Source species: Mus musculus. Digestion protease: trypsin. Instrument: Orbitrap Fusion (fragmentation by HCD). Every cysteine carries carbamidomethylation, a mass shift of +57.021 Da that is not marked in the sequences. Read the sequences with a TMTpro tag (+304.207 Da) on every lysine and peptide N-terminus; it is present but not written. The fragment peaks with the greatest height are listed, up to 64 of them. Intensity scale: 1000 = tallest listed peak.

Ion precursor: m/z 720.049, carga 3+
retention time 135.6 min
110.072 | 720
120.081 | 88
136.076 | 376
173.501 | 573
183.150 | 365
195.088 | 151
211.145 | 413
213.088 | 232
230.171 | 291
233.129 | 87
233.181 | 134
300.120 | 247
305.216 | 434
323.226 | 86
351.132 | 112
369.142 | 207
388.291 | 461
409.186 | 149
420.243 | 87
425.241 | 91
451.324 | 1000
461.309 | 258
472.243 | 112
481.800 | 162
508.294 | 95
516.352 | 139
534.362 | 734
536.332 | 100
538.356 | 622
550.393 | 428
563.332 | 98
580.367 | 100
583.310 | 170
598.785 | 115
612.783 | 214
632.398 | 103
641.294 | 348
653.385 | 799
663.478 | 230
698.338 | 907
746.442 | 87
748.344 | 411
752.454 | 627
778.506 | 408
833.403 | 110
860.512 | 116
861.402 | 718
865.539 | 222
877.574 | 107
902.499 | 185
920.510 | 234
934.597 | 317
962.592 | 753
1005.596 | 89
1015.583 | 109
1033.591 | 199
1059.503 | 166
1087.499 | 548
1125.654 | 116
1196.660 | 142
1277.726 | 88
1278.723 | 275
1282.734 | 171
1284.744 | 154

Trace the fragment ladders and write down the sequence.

A precursor at m/z 720.049 with charge 3+ means a neutral mass of 2157.125 Da.

y-ion series, C-terminus onward, starting at 19.018 (water plus a proton):
y1 451.324: +432.306 = K(+304.21)
y2 550.393: +99.069 = V
y3 663.478: +113.085 = L/I
y4 778.506: +115.028 = D
y5 877.574: +99.068 = V
y6 934.597: +57.023 = G
Interval from the last y ion to the full peptide (MH+): 1223.54 = a gap of unknown composition

From a start of one proton (1.007), the b ions read from the N-terminal end:
b2 583.310: +582.303 = a mass that would fit D + Y, or F + M, or M + M(+15.99), after taking off the terminal +304.21
b3 698.338: +115.028 = D
b4 861.402: +163.064 = Y
b6 1087.499: +226.097 = a mass that would fit E + P

Across the two ladders, b 1087.499 to the complement of y 934.597: 137.04 = H

Partial sequence: [gap 582.303]DY[gap 226.097]HGVDLVK. I and L are not distinguished.

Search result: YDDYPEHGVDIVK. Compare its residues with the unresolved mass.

582.303: [+304.2071]-YD, 582.297 by calculation
226.097: PE, 226.095 by calculation
Calculated mass 2157.124 Da; observed 2157.125 Da.

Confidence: firm
Interpreted peaks: 110.072 = H immonium, 136.076 = Y immonium, 305.216 = tag ion, 409.186 = int(HGVD), 451.324 = y(1), 536.332 = y(7)^2, 550.393 = y(2), 583.310 = b(2), 612.783 = b(7)^2, 641.294 = b(8)^2, 663.478 = y(3), 698.338 = b(3), 748.344 = b(10)^2, 778.506 = y(4), 833.403 = a(4), 861.402 = b(4), 877.574 = y(5), 934.597 = y(6), 1059.503 = a(6), 1087.499 = b(6)